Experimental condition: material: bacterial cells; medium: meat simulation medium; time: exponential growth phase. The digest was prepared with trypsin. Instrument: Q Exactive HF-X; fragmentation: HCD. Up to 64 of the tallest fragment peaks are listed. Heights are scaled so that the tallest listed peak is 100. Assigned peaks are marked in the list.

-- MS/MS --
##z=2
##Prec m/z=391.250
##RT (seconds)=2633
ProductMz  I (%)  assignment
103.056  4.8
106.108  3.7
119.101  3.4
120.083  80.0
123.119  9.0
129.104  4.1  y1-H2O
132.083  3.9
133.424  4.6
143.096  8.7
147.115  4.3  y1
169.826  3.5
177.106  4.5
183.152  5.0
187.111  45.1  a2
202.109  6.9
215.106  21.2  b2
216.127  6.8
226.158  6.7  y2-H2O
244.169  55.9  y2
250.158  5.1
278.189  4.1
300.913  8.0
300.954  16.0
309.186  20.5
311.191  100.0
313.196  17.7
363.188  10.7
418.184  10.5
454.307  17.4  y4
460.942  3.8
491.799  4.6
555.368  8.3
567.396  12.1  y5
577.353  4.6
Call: DVIPIPK
Confidence in the match: 95%
Runners-up: none close
Molecular formula: C37H64N8O10
Intensity explained: 32%
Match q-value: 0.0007
Measured neutral mass: 780.485 Da
Stretches of unproven order: D1-V2, P4-I5